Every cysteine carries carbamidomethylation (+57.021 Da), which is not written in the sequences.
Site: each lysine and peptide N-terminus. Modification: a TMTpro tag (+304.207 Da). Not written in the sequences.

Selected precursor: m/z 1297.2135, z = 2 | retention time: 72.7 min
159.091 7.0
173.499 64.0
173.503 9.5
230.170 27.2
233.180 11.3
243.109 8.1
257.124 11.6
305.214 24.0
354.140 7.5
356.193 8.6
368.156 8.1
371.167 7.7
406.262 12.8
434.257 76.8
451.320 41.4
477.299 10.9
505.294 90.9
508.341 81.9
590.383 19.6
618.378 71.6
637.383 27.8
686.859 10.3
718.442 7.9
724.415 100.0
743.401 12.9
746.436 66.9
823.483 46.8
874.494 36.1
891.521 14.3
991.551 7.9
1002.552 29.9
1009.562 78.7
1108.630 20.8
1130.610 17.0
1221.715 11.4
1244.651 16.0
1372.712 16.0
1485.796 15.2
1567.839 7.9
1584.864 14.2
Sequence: EAIQQQQNQLVWVSEGK [99%]
Mods: only the fixed ones
Error: -1.3 ppm
Matched intensity: 86%
Cleavages seen: 16 of 16
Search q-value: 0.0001
Protein's organism: Rattus norvegicus
Peak identities: W immonium = 159.091 | int(QN) = 243.109 | int(QQ) = 257.124 | tag ion = 305.214 | int(NQL) = 356.193 | int(QQN) = 371.167 | a1 = 406.262 | b1 = 434.257 | y1 = 451.320 | a2 = 477.299 | b2 = 505.294 | y2 = 508.341 | a3 = 590.383 | b3 = 618.378 | y3 = 637.383 | a4 = 718.442 | y4 = 724.415 | b4 = 746.436 | y5 = 823.483 | b5 = 874.494 | y6-18 = 991.551 | b6 = 1002.552 | y6 = 1009.562 | y7 = 1108.630 | b7 = 1130.610 | y8 = 1221.715 | b8 = 1244.651 | b9 = 1372.712 | b10 = 1485.796 | b11-17 = 1567.839 | b11 = 1584.864

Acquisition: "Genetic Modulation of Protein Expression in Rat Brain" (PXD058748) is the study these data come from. The sample analysed here came from Rattus norvegicus. Recorded for this sample: material: whole brain. The digesting enzyme was trypsin. MS/MS on Orbitrap Fusion, fragmentation by HCD.